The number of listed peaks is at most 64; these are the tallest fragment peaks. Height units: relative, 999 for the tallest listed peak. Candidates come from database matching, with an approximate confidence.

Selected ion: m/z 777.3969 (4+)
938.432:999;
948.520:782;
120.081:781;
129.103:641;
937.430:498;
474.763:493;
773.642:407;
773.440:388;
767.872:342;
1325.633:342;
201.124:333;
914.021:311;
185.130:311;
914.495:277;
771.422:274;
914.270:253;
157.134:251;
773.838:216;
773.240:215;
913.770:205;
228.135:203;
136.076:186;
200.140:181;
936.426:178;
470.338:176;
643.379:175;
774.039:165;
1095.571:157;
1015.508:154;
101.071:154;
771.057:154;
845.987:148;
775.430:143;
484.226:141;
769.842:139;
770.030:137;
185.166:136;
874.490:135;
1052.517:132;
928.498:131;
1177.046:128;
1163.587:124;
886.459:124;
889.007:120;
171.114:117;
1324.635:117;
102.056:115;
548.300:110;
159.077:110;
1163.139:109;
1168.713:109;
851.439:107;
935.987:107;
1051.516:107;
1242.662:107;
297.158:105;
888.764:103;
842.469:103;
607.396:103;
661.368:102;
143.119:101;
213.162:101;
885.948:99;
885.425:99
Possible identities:
1) LAGTGIEIENM[+15.9949]M[+15.9949]HQPPLFFPEDHPLIK [fairly confident]
Modified residues: oxidation on M11 and oxidation on M12
Chemical formula: C141H216N34O41S2
Theoretical neutral mass: 3105.5304 Da
Intensity explained: 30%
Cleavages seen: 7 of 26
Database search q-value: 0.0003
Protein match: Beta-Ala-Xaa dipeptidase (DEACI_2857, A0A8S0WPU6)
Taxon: Acididesulfobacillus acetoxydans
Precursor neutral mass: 3105.558 Da
Peak labels: 470.338 is y4 | 607.396 is y5 | 948.520 is y8 | 474.763 is y8^2 | 548.300 is y9^2 | 1242.662 is y10 | 775.430 is y13^2 | 185.130 is b2 | 129.103 is y1-H2O | 157.134 is a2 | 101.071 is Q immonium | 102.056 is E immonium | 120.081 is F immonium

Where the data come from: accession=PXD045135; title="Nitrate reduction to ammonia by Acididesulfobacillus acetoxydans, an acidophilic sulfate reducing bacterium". This sample is of Acididesulfobacillus acetoxydans origin. Sample details: strain: DSM 29876; material: cells; medium: anoxic basal medium with glycerol and yeast extract; time: mid-exponential phase; treatment: nitrate as electron acceptor (20 mM nitrate). Enzyme used for proteolysis: trypsin. Spectra were acquired by HCD fragmentation; the instrument was Orbitrap Exploris 480.